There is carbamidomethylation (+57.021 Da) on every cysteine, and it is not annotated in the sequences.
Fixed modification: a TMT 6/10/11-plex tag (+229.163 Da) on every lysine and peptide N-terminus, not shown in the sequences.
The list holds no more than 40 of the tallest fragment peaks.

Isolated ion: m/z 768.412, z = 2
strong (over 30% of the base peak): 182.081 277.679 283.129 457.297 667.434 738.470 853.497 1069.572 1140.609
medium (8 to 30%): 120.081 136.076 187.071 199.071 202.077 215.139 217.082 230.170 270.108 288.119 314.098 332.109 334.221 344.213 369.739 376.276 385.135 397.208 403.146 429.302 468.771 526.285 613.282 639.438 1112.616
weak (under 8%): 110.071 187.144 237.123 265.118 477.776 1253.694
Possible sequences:
1) NLPLADTDAITY (99%)
Modified residues: only the fixed ones | Molecular formula: C66[13C]4H111N14[15N]O23 | Residues whose order the peaks leave open: P3-L4, T7-D8
Fragment annotation: [(457.297, "b2"), (667.434, "b4"), (1069.572, "b8"), (1140.609, "b9"), (738.470, "b5"), (853.497, "b6"), (283.129, "y2"), (182.081, "y1"), (230.170, "whole tag"), (344.213, "b1"), (136.076, "Imm-Y"), (215.139, "IT internal"), (429.302, "a2"), (199.071, "DT-H2O internal"), (217.082, "DT internal"), (314.098, "DTD-H2O internal"), (397.208, "PLAD internal"), (403.146, "ADTD internal"), (270.108, "ADT-H2O internal"), (187.071, "AD internal"), (639.438, "a4"), (332.109, "DTD internal"), (613.282, "PLADTD internal"), (288.119, "ADT internal"), (1112.616, "a9"), (1253.694, "b10"), (265.118, "y2-H2O"), (187.144, "IT-CO internal")]

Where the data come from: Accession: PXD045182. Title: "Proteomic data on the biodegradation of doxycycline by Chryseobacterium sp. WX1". The sample was obtained from Chryseobacterium sp. P567. Sample conditions: strain: WX1; material: cells; time: 24 h; medium: doxycycline degradation medium. Proteolysis: trypsin. Spectra were acquired by HCD fragmentation; the instrument was Orbitrap Exploris 480.